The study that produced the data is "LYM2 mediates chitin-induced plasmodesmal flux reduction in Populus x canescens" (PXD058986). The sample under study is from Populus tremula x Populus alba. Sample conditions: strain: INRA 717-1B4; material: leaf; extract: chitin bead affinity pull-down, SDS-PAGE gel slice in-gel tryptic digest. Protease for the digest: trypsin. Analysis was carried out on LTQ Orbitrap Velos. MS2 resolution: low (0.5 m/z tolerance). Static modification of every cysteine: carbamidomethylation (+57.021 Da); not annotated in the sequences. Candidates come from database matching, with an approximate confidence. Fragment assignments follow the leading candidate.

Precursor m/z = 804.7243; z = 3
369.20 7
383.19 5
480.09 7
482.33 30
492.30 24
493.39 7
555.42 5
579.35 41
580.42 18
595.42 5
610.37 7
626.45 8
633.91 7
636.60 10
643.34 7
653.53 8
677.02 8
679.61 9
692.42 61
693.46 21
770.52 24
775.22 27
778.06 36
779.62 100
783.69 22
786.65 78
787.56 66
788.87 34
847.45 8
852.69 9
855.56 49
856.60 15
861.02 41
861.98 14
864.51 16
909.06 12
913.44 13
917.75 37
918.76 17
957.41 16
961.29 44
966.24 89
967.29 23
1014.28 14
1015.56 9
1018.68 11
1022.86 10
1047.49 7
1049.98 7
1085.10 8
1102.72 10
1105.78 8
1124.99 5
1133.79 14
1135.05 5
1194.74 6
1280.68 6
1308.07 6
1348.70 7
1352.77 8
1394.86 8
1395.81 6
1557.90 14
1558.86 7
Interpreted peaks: [(492.30, "y4"), (692.42, "y6"), (855.56, "y7"), (1018.68, "y8"), (610.37, "y10++"), (775.22, "y13++"), (966.24, "y17++"), (1022.86, "y18++"), (369.20, "b4"), (482.33, "b5"), (864.51, "b9"), (1280.68, "b13"), (1394.86, "b14"), (1557.90, "b15"), (779.62, "b15++"), (861.02, "b16++"), (961.29, "b18++"), (1133.79, "b21++"), (847.45, "b9-NH3"), (770.52, "b15-H2O++"), (579.35, "y5 or b6"), (917.75, "y16++ or b17++"), (493.39, "y4 isotope"), (693.46, "y6 isotope"), (856.60, "y7 isotope"), (1395.81, "b14 isotope"), (1558.86, "b15 isotope")]
Hits:
#1 GPVDIPVGEVDDSNYYLSPTFK | 0.90
Mods: none
Molecular formula: C110H162N24O37
Calculated monoisotopic mass: 2411.1533 Da
Intensity explained: 57%
Bonds covered: 10 of 21
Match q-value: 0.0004
Observed mass: 2411.151 Da
Stretches of unproven order: G1-D4, P6-E9, V10-D12, L17-S18, P19-F21